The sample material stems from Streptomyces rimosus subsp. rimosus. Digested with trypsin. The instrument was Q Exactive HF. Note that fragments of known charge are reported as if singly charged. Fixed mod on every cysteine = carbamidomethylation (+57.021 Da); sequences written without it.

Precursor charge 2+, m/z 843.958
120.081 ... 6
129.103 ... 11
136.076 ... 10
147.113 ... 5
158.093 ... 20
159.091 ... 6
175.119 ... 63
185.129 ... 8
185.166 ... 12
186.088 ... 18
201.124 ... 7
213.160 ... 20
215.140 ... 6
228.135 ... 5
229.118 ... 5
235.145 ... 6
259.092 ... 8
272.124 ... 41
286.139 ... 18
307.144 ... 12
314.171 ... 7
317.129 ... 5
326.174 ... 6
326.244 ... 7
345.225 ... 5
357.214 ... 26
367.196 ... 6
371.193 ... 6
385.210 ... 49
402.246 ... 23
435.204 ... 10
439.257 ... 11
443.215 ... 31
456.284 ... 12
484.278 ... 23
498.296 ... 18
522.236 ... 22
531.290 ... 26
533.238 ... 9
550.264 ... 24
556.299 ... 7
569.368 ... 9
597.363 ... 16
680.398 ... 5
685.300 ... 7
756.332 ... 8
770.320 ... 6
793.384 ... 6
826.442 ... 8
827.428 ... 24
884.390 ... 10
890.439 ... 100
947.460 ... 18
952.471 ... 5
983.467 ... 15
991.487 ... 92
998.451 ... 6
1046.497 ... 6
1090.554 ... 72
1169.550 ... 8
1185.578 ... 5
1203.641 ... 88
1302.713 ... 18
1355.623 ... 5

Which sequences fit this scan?
VGDLVLVTPSGVPYDR
ID confidence: secure
Next best: nothing close

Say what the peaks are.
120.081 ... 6 [none]
129.103 ... 11 [a2]
136.076 ... 10 [imm(Y)]
147.113 ... 5 [none]
158.093 ... 20 [y1-NH3]
159.091 ... 6 [none]
175.119 ... 63 [y1]
185.129 ... 8 [none]
185.166 ... 12 [int LV-CO]
186.088 ... 18 [none]
201.124 ... 7 [int VT]
213.160 ... 20 [int LV]
215.140 ... 6 [none]
228.135 ... 5 [none]
229.118 ... 5 [int DL]
235.145 ... 6 [none]
259.092 ... 8 [none]
272.124 ... 41 [b3]
286.139 ... 18 [int GDL]
307.144 ... 12 [none]
314.171 ... 7 [none]
317.129 ... 5 [none]
326.174 ... 6 [none]
326.244 ... 7 [int LVL]
345.225 ... 5 [none]
357.214 ... 26 [a4]
367.196 ... 6 [b4-H2O]
371.193 ... 6 [none]
385.210 ... 49 [b4]
402.246 ... 23 [none]
435.204 ... 10 [y3-H2O]
439.257 ... 11 [none]
443.215 ... 31 [none]
456.284 ... 12 [a5]
484.278 ... 23 [b5]
498.296 ... 18 [none]
522.236 ... 22 [none]
531.290 ... 26 [none]
533.238 ... 9 [y4-NH3]
550.264 ... 24 [y4]
556.299 ... 7 [none]
569.368 ... 9 [a6]
597.363 ... 16 [b6]
680.398 ... 5 [none]
685.300 ... 7 [none]
756.332 ... 8 [none]
770.320 ... 6 [none]
793.384 ... 6 [y7]
826.442 ... 8 [none]
827.428 ... 24 [none]
884.390 ... 10 [none]
890.439 ... 100 [y8]
947.460 ... 18 [none]
952.471 ... 5 [none]
983.467 ... 15 [none]
991.487 ... 92 [y9]
998.451 ... 6 [none]
1046.497 ... 6 [none]
1090.554 ... 72 [y10]
1169.550 ... 8 [none]
1185.578 ... 5 [none]
1203.641 ... 88 [y11]
1302.713 ... 18 [y12]
1355.623 ... 5 [none]

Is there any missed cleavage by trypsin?
Count: 0.

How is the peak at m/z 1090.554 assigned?
The ion y10 gives the peak at m/z 1090.554; it corresponds to the last 10 residues (VTPSGVPYDR), charge 1+.

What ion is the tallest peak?
Identity of m/z 890.439: y8 - the last 8 residues (PSGVPYDR), charge 1+.

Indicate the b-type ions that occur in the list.
b3, b4, b5 and b6.